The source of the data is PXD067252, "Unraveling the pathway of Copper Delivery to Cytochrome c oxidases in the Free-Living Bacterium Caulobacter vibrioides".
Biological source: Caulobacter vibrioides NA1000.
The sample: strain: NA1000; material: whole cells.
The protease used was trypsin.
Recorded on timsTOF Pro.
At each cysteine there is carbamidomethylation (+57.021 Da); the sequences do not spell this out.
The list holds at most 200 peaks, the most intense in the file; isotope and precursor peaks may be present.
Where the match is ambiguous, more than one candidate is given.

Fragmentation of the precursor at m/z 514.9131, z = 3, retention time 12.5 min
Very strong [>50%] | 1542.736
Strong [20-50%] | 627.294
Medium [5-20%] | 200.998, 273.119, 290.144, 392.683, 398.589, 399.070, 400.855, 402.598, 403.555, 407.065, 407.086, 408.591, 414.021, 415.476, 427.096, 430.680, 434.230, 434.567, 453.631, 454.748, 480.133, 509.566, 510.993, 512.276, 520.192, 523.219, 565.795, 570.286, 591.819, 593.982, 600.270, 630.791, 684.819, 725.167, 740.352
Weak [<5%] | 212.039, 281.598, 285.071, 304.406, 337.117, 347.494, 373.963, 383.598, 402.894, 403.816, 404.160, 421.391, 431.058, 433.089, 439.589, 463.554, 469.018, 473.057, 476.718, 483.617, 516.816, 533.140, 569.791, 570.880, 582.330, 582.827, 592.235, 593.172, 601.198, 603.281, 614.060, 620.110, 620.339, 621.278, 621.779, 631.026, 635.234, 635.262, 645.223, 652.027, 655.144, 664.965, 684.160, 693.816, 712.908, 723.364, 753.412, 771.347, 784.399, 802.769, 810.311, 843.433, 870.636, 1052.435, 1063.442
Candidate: GVQPVRDRDDDDR
Assignment confidence: 99%
Close rivals: none in contention
Precursor error: -0.5 ppm
Bonds covered: 6 of 12
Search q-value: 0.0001
From protein: DEAD-box ATP-dependent RNA helicase RhpA (rhlB, A0A0H3C8I9)
Protein positions: 484-496
Peaks accounted for:
ion	m/z
b11(2+)	627.294
b12(2+)	684.819
b8(2+)	454.748
y4	520.192
y2	290.144
y8-NH3(2+)	523.219
y2-NH3	273.119
b9(2+)	512.276
b10(2+)	569.791
b6-NH3	620.339
y11(2+)	693.816
y10-NH3(2+)	621.278
y5	635.234
y10-NH3(2+) M+1	621.779